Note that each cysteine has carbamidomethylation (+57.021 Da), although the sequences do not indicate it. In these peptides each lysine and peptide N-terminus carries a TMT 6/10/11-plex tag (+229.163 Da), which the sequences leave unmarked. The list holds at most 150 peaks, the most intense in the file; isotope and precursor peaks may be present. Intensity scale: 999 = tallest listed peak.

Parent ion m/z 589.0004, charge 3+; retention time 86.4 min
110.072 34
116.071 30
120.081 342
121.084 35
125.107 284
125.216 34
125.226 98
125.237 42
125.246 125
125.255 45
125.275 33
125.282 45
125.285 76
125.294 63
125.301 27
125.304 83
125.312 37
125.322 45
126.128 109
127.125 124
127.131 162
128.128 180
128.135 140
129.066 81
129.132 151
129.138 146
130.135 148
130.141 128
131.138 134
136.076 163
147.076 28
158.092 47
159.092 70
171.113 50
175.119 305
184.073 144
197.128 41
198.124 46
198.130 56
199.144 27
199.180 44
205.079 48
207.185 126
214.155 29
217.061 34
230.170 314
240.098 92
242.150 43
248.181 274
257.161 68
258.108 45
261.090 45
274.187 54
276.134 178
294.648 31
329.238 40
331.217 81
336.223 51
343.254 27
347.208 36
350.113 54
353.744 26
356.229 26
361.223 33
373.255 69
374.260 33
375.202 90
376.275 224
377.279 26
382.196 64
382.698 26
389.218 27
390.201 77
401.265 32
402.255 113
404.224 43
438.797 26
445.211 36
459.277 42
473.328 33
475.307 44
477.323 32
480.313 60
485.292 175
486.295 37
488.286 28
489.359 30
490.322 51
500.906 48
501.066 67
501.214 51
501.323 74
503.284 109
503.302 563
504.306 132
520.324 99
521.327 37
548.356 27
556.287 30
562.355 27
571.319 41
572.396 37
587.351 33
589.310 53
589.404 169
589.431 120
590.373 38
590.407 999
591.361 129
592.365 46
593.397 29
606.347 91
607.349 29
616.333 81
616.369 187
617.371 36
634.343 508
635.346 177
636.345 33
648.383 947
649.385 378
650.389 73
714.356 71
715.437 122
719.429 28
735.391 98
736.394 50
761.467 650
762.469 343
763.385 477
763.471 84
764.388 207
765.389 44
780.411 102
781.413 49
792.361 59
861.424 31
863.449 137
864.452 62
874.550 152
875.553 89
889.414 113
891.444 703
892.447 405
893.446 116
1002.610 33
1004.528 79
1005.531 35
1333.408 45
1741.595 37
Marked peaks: 175.12 (y1), 274.19 (y2), 373.26 (y3), 520.32 (y4), 591.36 (y5), 648.38 (y6), 761.47 (y7), 874.55 (y8), 1002.61 (y9), 331.22 (b1), 402.26 (b2), 503.30 (b3), 634.34 (b4), 763.39 (b5), 891.44 (b6), 1004.53 (b7), 158.09 (y1-NH3), 257.16 (y2-NH3), 356.23 (y3-NH3), 485.29 (b3-H2O), 616.33 (b4-H2O), 475.31 (a3), 606.35 (a4), 735.39 (a5), 863.45 (a6), 129.07 (int GA), 171.11 (int LG), 199.14 (int VV), 214.16 (int QI-CO), 240.10 (int EQ-H2O), 242.15 (int QI), 258.11 (int EQ), 261.09 (int ME), 276.13 (int GAF), 375.20 (int GAFV), 389.22 (int LGAF), 120.08 (immonium F), 230.17 (intact tag), 126.13 (tag reporter), 127.13 (tag reporter), 127.13 (tag reporter), 128.13 (tag reporter), 128.14 (tag reporter), 129.13 (tag reporter), 129.14 (tag reporter), 130.14 (tag reporter), 130.14 (tag reporter), 131.14 (tag reporter), 121.08 (immonium F 13C), 374.26 (y3 13C), 486.30 (b3-H2O 13C), 504.31 (b3 13C), 521.33 (y4 13C), 592.37 (y5 13C), 607.35 (a4 13C), 635.35 (b4 13C), 636.35 (b4 13C2), 649.39 (y6 13C), 650.39 (y6 13C2), 736.39 (a5 13C), 762.47 (y7 13C), 763.47 (y7 13C2), 764.39 (b5 13C), 765.39 (b5 13C2), 864.45 (a6 13C), 875.55 (y8 13C), 892.45 (b6 13C), 893.45 (b6 13C2), 1005.53 (b7 13C)
Rank 1: TATMEQILGAFVVR
Estimated confidence: firm, 99%
Mods: only the fixed ones; Precursor mass error: -0.7 ppm; Bonds covered: 13 of 13

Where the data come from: Sample from Gadus morhua. The sample: material: liver. Proteins were digested with trypsin. For these measurements the instrument was Q Exactive and fragmentation was done by HCD.